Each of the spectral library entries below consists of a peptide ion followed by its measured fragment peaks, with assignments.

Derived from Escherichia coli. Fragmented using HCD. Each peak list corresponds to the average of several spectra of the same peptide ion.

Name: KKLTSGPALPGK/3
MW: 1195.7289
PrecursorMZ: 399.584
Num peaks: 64
84.045 66
84.082 728 imm. K-NH3
86.097 644 imm. L/I
101.072 65
110.072 343
113.071 77
115.087 74
116.071 68
120.081 62
127.087 136
129.103 627 b2 2+
130.087 119 y1-NH3
136.076 81
141.102 80
147.113 221 y1
169.098 101
173.092 518
175.119 98
183.150 89
186.124 67 y2-H2O
187.108 184 y2-NH3
204.135 206 y2
236.625 89
266.125 111
270.145 244
278.803 82
283.176 68 y3-H2O
288.134 74
291.685 342 y6 2+
301.188 999 y3
305.706 107
311.154 182
314.651 62
320.486 401
326.631 107
345.496 76
354.170 57
356.235 180
361.201 97
371.240 77
371.846 72
372.176 81
375.155 70
377.848 83
382.180 115
391.241 90
396.181 142
414.273 154 y4
417.702 310
427.703 66
431.700 348
441.702 155
444.709 58
445.208 59
466.227 72
480.226 199
485.309 169 y5
491.747 64
582.363 110 y6
598.360 54 b6-NH3
610.405 103
615.385 107 b6
652.256 71
783.472 84 b8
Match probability: 0.99

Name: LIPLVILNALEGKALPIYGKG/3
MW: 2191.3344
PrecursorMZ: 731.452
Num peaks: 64
152.056 43
159.077 40
175.119 128
183.149 999
185.129 39
185.165 127
186.087 49
186.123 62 y2-H2O
187.071 44
199.180 688 a2
201.123 57
204.134 279 y2
212.147 94
217.137 42
226.118 35
227.175 237 b2
228.134 87
274.187 52
286.140 55
310.212 668 PLV internal
341.217 55 ILN internal
367.196 363
395.303 83
411.251 92
424.301 52
502.298 67 y10 2+
560.316 149
577.335 687
631.354 156
638.887 59
656.062 134 y19 3+
656.397 208 y19 3+ isotope
690.419 130
715.904 184 y14 2+
721.464 133
744.435 61
759.450 64
761.456 211
772.447 354 y15 2+
828.987 389 y16 2+
829.487 435 y16 2+ isotope
854.473 93
859.464 107
878.523 482 y17 2+
887.526 75
892.402 91
935.065 72 y18 2+
935.565 94 y18 2+ isotope
942.552 181
967.556 128
983.587 114 y19 2+
990.503 101
991.479 44
1001.596 52
1003.593 283 y10
1080.645 58
1105.619 169
1132.635 274 y11
1179.704 101
1245.714 151 y12
1316.750 77 y13
1389.843 100
1430.796 141 y14
1544.890 58
Match probability: 0.99